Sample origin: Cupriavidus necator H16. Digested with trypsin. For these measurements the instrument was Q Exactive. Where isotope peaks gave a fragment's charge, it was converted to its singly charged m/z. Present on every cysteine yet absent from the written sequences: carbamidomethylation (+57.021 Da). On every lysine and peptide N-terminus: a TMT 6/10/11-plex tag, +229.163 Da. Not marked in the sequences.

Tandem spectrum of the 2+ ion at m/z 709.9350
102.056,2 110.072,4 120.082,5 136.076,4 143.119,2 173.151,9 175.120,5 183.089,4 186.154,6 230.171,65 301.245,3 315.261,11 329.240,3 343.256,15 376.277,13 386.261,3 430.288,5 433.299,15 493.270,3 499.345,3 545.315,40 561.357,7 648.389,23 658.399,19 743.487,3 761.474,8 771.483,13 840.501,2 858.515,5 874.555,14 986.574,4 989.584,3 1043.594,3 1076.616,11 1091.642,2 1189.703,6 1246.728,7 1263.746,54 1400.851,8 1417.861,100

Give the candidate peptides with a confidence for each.
1. LSDLISQGK [99%]

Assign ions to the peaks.
* 376.277 = y1
* 433.299 = y2
* 561.357 = y3
* 648.389 = y4
* 761.474 = y5
* 874.555 = y6
* 989.584 = y7
* 1076.616 = y8
* 343.256 = b1
* 430.288 = b2
* 545.315 = b3
* 658.399 = b4
* 771.483 = b5
* 858.515 = b6
* 986.574 = b7
* 1043.594 = b8
* 840.501 = b6-H2O
* 315.261 = a1
* 743.487 = a5
* 230.171 = intact tag

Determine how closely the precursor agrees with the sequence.
Using the theoretical m/z of 709.9346, one obtains an error of +0.6 ppm.

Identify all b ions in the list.
b1, b2, b3, b4, b5, b6, b7 and b8.

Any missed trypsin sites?
Missed cleavages: none.